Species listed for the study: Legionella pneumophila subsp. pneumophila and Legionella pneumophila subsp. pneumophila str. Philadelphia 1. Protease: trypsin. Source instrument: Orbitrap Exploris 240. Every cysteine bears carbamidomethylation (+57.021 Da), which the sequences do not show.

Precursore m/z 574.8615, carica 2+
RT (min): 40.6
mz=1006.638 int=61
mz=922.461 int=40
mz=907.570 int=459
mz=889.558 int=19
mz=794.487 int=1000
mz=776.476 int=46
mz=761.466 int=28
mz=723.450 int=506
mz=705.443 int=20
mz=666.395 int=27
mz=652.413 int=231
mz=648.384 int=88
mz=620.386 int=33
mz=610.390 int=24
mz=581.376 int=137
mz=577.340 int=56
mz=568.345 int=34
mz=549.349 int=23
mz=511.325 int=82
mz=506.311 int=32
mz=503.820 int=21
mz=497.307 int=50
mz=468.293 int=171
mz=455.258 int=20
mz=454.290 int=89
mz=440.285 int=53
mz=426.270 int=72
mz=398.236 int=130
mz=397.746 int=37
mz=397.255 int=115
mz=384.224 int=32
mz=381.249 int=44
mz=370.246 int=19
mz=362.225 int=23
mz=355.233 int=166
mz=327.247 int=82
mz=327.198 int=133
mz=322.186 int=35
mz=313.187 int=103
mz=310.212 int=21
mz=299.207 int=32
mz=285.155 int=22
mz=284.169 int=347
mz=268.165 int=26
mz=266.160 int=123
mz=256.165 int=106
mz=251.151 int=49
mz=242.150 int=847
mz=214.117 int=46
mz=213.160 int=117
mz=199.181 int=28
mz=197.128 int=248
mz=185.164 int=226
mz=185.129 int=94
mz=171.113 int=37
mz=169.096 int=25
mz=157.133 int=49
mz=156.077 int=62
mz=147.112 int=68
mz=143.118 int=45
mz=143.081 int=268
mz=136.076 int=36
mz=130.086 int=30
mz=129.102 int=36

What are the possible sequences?
AAVIAAAIALHK, 0.99

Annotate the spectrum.
y1 +K = 147.112 | y2 +H = 284.169 | y3 +L = 397.255 | y4 +A = 468.293 | y5 +I = 581.376 | y6 +A = 652.413 | y7 +A = 723.450 | y7++ = 362.225 | y8 +A = 794.487 | y8++ = 397.746 | y9 +I = 907.570 | y9++ = 454.290 | y10 +V = 1006.638 | y10++ = 503.820 | b2 +AA = 143.081 | b3 +V = 242.150 | b4 +I = 355.233 | b5 +A = 426.270 | b6 +A = 497.307 | b7 +A = 568.345 | y1-H2O = 129.102 | y1-NH3 = 130.086 | y2-H2O = 266.160 | int AV-CO = 143.118 | int IA-CO = 157.133 | int AV = 171.113 | int IA = 185.129 | int VI-CO = 185.164 | int VI = 213.160 | int AAA = 214.117 | int LH = 251.151 | int IAA = 256.165 | int ALH = 322.186

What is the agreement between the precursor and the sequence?
Calculated m/z 574.8611 implies an error of +0.6 ppm.

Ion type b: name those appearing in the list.
b2, b3, b4, b5, b6 and b7.

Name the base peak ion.
You are looking at y8 at m/z 794.487, which corresponds to the last 8 residues (AAAIALHK), charge 1+.

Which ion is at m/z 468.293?
The ion y4 accounts for m/z 468.293: the last 4 residues (ALHK), charge 1+.